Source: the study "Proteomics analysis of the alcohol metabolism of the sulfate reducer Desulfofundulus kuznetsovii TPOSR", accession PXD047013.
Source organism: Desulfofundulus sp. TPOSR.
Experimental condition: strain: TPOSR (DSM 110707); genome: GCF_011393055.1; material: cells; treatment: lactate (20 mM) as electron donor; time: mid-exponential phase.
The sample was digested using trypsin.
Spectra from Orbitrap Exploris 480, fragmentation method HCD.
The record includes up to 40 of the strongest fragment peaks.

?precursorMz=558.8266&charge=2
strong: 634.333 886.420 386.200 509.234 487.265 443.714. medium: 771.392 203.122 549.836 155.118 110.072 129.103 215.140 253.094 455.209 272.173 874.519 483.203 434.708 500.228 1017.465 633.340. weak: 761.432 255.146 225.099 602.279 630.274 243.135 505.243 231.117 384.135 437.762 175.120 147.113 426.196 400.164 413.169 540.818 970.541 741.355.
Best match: EILKKWGDK - fairly confident, 90%
Molecular formula: C52H85N13O14 | Precursor error: +4.3 ppm | Matched intensity: 12% | Bond coverage: 5 of 8
Peak annotations: 129.10 [y1-18], 215.14 [a2], 874.52 [y7], 633.34 [y5], 761.43 [y6], 243.14 [b2], 505.24 [y4], 437.76 [y7^2], 147.11 [y1], 970.54 [b8]
Likely also present: VMDHFTNPR [z=2] - 175.12 [y1], 231.12 [b2], 272.17 [y2], 483.20 [b4], 487.27 [y4], 630.27 [b5], 634.33 [y5], 771.39 [y6], 886.42 [y7], 1017.47 [y8]